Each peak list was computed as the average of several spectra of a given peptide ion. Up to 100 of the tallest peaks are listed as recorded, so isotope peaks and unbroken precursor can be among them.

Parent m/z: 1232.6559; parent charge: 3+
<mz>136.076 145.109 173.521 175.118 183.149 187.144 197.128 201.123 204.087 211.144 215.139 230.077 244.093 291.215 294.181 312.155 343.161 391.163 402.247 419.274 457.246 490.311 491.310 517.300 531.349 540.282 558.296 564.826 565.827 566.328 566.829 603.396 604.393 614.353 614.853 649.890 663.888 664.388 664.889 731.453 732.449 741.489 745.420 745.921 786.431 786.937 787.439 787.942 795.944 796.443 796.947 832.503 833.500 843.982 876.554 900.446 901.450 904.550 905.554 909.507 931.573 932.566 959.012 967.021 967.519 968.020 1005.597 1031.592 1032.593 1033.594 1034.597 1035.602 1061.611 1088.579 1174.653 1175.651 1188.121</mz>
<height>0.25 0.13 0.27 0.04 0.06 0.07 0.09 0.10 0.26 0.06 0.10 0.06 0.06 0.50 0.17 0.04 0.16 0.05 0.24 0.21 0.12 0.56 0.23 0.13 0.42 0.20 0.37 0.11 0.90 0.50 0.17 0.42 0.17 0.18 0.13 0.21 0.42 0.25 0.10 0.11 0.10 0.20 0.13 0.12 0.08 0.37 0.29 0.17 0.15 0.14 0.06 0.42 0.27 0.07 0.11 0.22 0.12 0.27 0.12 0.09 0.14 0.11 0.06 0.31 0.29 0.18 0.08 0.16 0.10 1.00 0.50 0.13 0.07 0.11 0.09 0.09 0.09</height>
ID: [+144.1021]-NK[+144.1021]PLYEPPVYTLNDIEAEFNEVTQLAQK[+144.1021]
Confidence in the match: confident
Formula: C160[13C]9H263N38[15N]3O51; Matched intensity: 86%; Cleavages seen: 20 of 27
Identified fragments: y1 at 291.215, y2 at 419.274, y3 at 490.311, y4 at 603.396, y5 at 731.453, y6 at 832.503, y7 at 931.573, y9 at 1174.653, b2 at 531.349, b4 at 741.489, b5 at 904.550, b6 at 1033.594, b6++ at 517.300, b7++ at 565.827, b8++ at 614.353, b9++ at 663.888, b10++ at 745.420, b11++ at 795.944, b13++ at 909.507, b14++ at 967.021, b18++ at 1188.121, y2-NH3 at 402.247, b11-H2O++ at 786.937, a5 at 876.554, a6 at 1005.597, internal-PL-CO at 183.149, internal-TL-CO at 187.144, internal-PV at 197.128, internal-VT at 201.123, internal-PL at 211.144, internal-TL at 215.139, internal-ND at 230.077, internal-NE at 244.093, internal-PPV at 294.181, internal-LND at 343.161, internal-EFN at 391.163, internal-PPVY at 457.246, internal-PPVYT at 558.296, Y immonium at 136.076, whole tag at 145.109, y3 isotope at 491.310, b7++ isotope at 566.328, b7++ 2nd isotope at 566.829, y4 isotope at 604.393, b8++ isotope at 614.853, b9++ isotope at 664.388, b9++ 2nd isotope at 664.889, y5 isotope at 732.449, b10++ isotope at 745.921, b11-H2O++ isotope at 787.439, b11-H2O++ 2nd isotope at 787.942, b11++ isotope at 796.443, b11++ 2nd isotope at 796.947, y6 isotope at 833.500, b5 isotope at 905.554, y7 isotope at 932.566, b14++ isotope at 967.519, b14++ 2nd isotope at 968.020, b6 isotope at 1034.597, b6 2nd isotope at 1035.602, y9 isotope at 1175.651

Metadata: organism=Plasmodium falciparum. MS/MS fragmentation: HCD.